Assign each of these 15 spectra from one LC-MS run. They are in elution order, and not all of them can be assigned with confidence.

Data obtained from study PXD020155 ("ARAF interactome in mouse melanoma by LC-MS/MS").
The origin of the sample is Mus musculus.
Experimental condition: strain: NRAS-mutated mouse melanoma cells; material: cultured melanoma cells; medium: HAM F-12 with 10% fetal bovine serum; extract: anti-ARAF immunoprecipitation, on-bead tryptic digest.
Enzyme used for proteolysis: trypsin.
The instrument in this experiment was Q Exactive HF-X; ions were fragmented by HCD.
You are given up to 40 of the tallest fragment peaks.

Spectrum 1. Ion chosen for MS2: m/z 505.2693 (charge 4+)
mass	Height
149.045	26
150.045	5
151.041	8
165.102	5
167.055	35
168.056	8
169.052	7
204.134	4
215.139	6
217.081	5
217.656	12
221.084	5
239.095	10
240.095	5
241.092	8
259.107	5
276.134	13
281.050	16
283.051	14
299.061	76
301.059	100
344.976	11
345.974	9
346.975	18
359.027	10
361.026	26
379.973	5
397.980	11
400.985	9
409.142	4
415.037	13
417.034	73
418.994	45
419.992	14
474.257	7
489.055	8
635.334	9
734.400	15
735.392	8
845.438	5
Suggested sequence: ITDSAGHILYAKEDATKGK - 60%
Peak labels: 204.13 = y2 | 215.14 = b2 | 474.26 = y9++

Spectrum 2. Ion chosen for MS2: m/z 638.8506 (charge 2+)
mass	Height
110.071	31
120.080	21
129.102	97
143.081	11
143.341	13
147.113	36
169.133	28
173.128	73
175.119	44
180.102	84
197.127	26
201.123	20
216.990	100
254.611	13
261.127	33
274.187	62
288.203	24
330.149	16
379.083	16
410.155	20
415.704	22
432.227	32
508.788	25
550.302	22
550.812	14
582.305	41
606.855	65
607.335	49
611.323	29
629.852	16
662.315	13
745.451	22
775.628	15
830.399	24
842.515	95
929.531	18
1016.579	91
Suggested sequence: IM(ox)SSPLSKELR - 99%
Peak labels: 175.12 = y1 | 197.13 = b2-CH4SO | 261.13 = b2 | 288.20 = y2 | 330.15 = b3-H2O | 508.79 = y9++ | 582.31 = y10++ | 606.86 = precursor-CH4SO++ | 629.85 = precursor-H2O++ | 745.45 = y6 | 842.52 = y7 | 929.53 = y8 | 1016.58 = y9

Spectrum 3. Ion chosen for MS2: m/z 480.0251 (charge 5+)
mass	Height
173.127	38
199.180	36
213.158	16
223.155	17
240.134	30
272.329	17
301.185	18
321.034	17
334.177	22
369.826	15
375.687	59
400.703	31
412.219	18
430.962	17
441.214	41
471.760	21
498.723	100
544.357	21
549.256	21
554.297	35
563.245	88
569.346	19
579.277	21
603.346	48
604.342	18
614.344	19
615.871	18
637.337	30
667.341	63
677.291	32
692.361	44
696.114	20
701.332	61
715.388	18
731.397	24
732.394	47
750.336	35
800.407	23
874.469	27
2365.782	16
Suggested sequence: RRGHNEMDEPMFTQPLM(ox)YK - 90%
Protein match: 2-oxoglutarate dehydrogenase-like, mitochondrial (Ogdhl, E9Q7L0)
Peak labels: 334.18 = y5++ | 375.69 = b6++ | 441.21 = b7++ | 498.72 = b8++ | 563.25 = b9++ | 603.35 = y5-CH4SO | 667.34 = y5 | 677.29 = b11++

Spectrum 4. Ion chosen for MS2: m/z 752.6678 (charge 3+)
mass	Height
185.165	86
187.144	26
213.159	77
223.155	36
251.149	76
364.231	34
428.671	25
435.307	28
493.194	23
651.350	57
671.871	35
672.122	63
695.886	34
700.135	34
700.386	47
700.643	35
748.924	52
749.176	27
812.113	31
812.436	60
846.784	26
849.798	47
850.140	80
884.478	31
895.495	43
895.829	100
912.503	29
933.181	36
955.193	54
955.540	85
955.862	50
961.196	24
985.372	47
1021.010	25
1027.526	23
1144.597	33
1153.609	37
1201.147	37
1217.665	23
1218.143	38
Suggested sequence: RGHNEM(ox)DEPM(ox)FTQPLMYK - 60%
Peak labels: 428.67 = b7++ | 493.19 = b8++ | 651.35 = y5 | 985.37 = b8 | 1027.53 = y8

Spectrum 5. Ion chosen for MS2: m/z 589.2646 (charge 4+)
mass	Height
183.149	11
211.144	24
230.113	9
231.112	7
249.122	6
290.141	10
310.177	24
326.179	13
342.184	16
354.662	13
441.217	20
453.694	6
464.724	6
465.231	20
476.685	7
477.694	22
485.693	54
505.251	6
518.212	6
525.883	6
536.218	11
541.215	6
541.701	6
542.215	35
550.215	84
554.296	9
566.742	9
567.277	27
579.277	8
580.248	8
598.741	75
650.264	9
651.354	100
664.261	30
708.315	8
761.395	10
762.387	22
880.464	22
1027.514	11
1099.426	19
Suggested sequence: RNGHNEM(ox)DEPMFTQPLMYK - 99%
Protein match: 2-oxoglutarate dehydrogenase complex component E1 (Ogdh, Q60597)
Peak labels: 183.15 = PL-CO internal | 211.14 = PL internal | 230.11 = TQ internal | 231.11 = FT-H2O internal | 249.12 = FT internal | 290.14 = b5++ | 310.18 = y2 | 326.18 = y5++ | 342.18 = PLM internal | 354.66 = b6++ | 441.22 = y3 | 465.23 = b4 | 476.69 = b8-H2O++ | 485.69 = b8++ | 505.25 = PLMY internal | 525.88 = b13+++ | 541.22 = b9-H2O++ | 541.70 = b9-NH3++ | 550.22 = b9++ | 554.30 = y4 | 579.28 = b5 | 598.74 = b10++ | 651.35 = y5 | 664.26 = b11++ | 708.32 = b6 | 762.39 = y6-NH3 | 880.46 = y7 | 1099.43 = b9

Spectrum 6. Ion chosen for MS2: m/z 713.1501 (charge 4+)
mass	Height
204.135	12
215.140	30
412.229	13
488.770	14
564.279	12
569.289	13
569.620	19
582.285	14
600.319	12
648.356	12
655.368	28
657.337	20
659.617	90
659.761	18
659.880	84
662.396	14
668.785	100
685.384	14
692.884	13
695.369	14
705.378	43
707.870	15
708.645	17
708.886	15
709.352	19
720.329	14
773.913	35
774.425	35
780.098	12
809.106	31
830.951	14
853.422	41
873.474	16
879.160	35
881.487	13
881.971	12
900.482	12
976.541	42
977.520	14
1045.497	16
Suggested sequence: LTPLSHEVISRQATINIGTIGHVAHGK - 90%
Protein match: Eukaryotic translation initiation factor 2 subunit 3, X-linked (Eif2s3x, Q9Z0N1)
Peak labels: 204.14 = y2 | 215.14 = b2 | 412.23 = y4 | 488.77 = y10++ | 564.28 = PLSHE internal | 648.36 = y6 | 659.62 = y25++++ | 705.38 = y7 | 708.65 = precursor-H2O++++ | 708.89 = precursor-NH3++++ | 780.10 = y22+++ | 809.11 = y23+++ | 879.16 = y25+++ | 976.54 = y10

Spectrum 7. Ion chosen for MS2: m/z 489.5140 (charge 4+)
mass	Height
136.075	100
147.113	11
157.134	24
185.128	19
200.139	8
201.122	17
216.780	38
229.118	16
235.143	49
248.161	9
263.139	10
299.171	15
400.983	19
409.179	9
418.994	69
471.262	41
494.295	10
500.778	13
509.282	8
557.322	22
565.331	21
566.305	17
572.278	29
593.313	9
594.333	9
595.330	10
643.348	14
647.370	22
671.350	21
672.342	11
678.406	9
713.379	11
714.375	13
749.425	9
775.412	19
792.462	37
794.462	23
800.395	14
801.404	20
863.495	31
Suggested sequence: AGRSEAVVEYVFSGSRLK - 90%
Protein match: Staphylococcal nuclease domain-containing protein 1 (Snd1, Q78PY7)
Peak labels: 136.08 = Y immonium | 147.11 = y1 | 200.14 = y3-NH3++ | 572.28 = b6 | 593.31 = y10++ | 643.35 = a7 | 671.35 = b7 | 794.46 = y7

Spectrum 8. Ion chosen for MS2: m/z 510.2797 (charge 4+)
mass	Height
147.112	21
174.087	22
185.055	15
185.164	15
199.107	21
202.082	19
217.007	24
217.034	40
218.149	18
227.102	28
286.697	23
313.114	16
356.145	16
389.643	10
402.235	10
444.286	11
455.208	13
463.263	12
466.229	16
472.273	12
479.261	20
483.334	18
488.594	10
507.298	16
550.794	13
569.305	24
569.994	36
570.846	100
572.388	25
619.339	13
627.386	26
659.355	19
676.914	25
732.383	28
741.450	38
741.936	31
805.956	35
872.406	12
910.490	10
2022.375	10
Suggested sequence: NSEPEEVIPSRLDIRVGK - 99%
Protein match: Tyrosine--tRNA ligase, cytoplasmic (Yars1, Q91WQ3)
Peak labels: 147.11 = y1 | 174.09 = a2 | 185.06 = b2-NH3 | 199.11 = EP-CO internal | 202.08 = b2 | 227.10 = EP internal | 286.70 = y5++ | 313.11 = b3-H2O | 356.15 = EPE internal | 569.31 = PSRLD internal | 569.99 = y15+++ | 570.85 = y10++ | 572.39 = y5 | 627.39 = y11++ | 676.91 = y12++ | 741.45 = y13++ | 805.96 = y14++ | 910.49 = y16-NH3++

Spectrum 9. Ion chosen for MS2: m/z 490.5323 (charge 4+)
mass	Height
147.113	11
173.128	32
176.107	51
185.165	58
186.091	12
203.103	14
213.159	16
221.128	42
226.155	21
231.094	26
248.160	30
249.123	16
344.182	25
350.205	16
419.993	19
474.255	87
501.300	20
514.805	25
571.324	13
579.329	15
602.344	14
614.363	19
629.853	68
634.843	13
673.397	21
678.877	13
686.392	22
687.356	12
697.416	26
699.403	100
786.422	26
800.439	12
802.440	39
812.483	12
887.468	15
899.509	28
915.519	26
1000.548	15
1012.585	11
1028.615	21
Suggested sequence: FTVTRPFQGLIPKPETK - 90%
Protein match: General transcription factor II-I repeat domain-containing protein 1 (Gtf2ird1, Q9JI57)
Peak labels: 147.11 = y1 | 221.13 = a2 | 248.16 = y2 | 249.12 = b2 | 350.21 = y6++ | 474.26 = y4 | 571.32 = b15+++ | 602.34 = y5 | 699.40 = y6 | 812.48 = y7
Apparently also in the isolation window: VLTELLEQERLK, charge 3, m/z 490.96; its peaks: 213.16 = b2 | 673.40 = y5 | 802.44 = y6 | 915.52 = y7 | 1028.62 = y8

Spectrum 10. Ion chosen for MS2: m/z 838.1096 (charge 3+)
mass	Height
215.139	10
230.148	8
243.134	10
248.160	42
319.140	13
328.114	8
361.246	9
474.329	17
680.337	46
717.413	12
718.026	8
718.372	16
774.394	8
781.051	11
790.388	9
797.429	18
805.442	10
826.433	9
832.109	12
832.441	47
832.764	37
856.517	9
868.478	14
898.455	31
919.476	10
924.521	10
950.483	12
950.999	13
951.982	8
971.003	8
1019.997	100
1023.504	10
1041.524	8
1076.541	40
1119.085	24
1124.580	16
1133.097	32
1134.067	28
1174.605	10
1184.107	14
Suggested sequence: YRAEALLSHAPRLDSDGADLLTK - 90%
Protein match: Cyclin-dependent kinase 16 (Cdk16, Q04735)
Peak labels: 215.14 = LT internal | 230.15 = y2-H2O | 248.16 = y2 | 361.25 = y3 | 474.33 = y4 | 717.41 = y7 | 797.43 = b14++ | 832.11 = precursor-H2O+++ | 832.44 = y8 | 898.46 = b16++ | 919.48 = y9 | 1020.00 = b19++ | 1076.54 = b20++ | 1124.58 = b21-NH3++ | 1174.61 = b22-H2O++

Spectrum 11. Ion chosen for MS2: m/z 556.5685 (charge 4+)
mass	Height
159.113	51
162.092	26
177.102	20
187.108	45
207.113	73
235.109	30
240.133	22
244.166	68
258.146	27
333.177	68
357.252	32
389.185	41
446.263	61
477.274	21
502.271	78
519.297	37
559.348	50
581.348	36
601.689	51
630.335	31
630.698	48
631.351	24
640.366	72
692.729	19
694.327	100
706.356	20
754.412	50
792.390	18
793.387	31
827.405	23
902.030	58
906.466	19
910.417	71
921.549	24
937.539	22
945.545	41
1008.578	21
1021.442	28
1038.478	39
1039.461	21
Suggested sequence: FSVSPVVRVAVEAKNPADLPK - 90%
Protein match: Elongation factor 2 (Eef2, P58252)
Peak labels: 207.11 = a2 | 235.11 = b2 | 244.17 = y2 | 357.25 = y3 | 477.27 = y9++ | 601.69 = y17+++ | 630.70 = y18+++ | 640.37 = y6 | 692.73 = y20+++ | 754.41 = y7 | 902.03 = y17++ | 945.55 = y18++

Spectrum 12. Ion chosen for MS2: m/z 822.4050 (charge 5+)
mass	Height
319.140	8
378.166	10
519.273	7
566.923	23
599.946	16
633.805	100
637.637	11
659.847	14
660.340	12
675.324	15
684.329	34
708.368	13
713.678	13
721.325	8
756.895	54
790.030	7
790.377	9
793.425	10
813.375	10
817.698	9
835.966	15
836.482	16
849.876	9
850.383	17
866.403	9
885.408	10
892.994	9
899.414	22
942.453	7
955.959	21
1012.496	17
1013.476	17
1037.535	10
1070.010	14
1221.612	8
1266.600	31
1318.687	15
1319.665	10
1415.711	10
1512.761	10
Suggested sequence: DRGGNQYLRHEDEQVLLDQNSQPPPPSPFSVQAFNK - 90%
Protein match: E3 ubiquitin-protein ligase MYCBP2 (Mycbp2, Q7TPH6)
Peak labels: 519.27 = y9++ | 566.92 = b14+++ | 599.95 = b15+++ | 637.64 = b16+++ | 659.85 = y12++ | 675.32 = b17+++ | 708.37 = y13++ | 713.68 = b18+++ | 721.33 = b12++ | 756.90 = y14++ | 793.43 = y7 | 849.88 = b14++ | 850.38 = b14++ M+1 | 899.41 = b15++ | 955.96 = b16++ | 1012.50 = b17++ | 1037.54 = y9 | 1070.01 = b18++ | 1221.61 = y11 | 1318.69 = y12 | 1415.71 = y13 | 1512.76 = y14

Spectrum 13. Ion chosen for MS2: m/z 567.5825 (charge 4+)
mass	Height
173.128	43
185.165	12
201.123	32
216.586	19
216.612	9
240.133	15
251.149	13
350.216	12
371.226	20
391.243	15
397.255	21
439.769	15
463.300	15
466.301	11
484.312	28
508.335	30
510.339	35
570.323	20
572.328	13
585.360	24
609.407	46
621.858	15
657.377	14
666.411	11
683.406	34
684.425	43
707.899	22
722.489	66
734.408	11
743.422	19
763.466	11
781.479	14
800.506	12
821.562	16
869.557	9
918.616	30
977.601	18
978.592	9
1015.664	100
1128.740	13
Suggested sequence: SGKSPILVATAVAARGLDISNVK - 90%
Peak labels: 570.32 = b6 | 572.33 = y11++ | 621.86 = y12++ | 657.38 = y13++ | 683.41 = b7 | 707.90 = y14++ | 734.41 = y15-H2O++ | 743.42 = y15++
Apparently also in the isolation window: VTLEKLPPVLVLHLK, charge 3, m/z 567.03; its peaks: 201.12 = b2 | 397.26 = y3 | 510.34 = y4 | 609.41 = y5 | 684.43 = b6 | 722.49 = y6 | 781.48 = b7 | 821.56 = y7 | 918.62 = y8 | 977.60 = b9 | 1015.66 = y9 | 1128.74 = y10

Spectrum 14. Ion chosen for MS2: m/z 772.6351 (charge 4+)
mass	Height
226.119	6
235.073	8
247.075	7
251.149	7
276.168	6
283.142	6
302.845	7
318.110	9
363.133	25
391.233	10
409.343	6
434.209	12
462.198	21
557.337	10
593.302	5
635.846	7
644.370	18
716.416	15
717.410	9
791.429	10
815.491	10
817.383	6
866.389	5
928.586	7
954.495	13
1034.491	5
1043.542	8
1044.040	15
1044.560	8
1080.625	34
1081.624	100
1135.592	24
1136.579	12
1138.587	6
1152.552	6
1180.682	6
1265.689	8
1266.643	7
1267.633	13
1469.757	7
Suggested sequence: MDATANDVPSPYEVKGFPTIYFSPANKK - 90%
Protein match: Protein disulfide-isomerase A3 (Pdia3, P27773)
Peak labels: 247.08 = b2 | 318.11 = b3 | 557.34 = y5 | 644.37 = y6 | 791.43 = y7 | 954.50 = y8 | 1043.54 = y18++ | 1044.04 = y18++ M+1 | 1135.59 = y20++ | 1265.69 = y11 | 1469.76 = y13

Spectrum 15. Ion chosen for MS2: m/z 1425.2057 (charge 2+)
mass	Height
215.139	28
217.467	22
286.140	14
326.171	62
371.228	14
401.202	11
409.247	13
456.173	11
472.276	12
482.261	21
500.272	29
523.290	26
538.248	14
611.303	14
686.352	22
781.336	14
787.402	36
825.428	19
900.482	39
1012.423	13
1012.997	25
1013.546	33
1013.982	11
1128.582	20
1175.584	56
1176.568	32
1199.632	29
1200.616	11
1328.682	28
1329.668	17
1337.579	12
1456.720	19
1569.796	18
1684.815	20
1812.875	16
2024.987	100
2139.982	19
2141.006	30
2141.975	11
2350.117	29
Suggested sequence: TLVGEPLDPDQDLQEADILTYNYVK - 99%
Protein match: HECT domain E3 ubiquitin protein ligase 4 (Hectd4, E9Q2E4)
Peak labels: 215.14 = b2 | 286.14 = VGE internal | 326.17 = PLD internal | 371.23 = b4 | 409.25 = y3 | 456.17 = DPDQ internal | 472.28 = a5 | 482.26 = b5-H2O | 500.27 = b5 | 523.29 = y4 | 538.25 = PLDPD internal | 686.35 = y5 | 787.40 = y6 | 825.43 = b8 | 900.48 = y7 | 1013.00 = y17++ | 1128.58 = y9 | 1175.58 = y20++ | 1199.63 = y10 | 1328.68 = y11 | 1456.72 = y12 | 1569.80 = y13 | 1684.82 = y14 | 1812.88 = y15 | 2024.99 = y17 | 2139.98 = y18 | 2350.12 = y20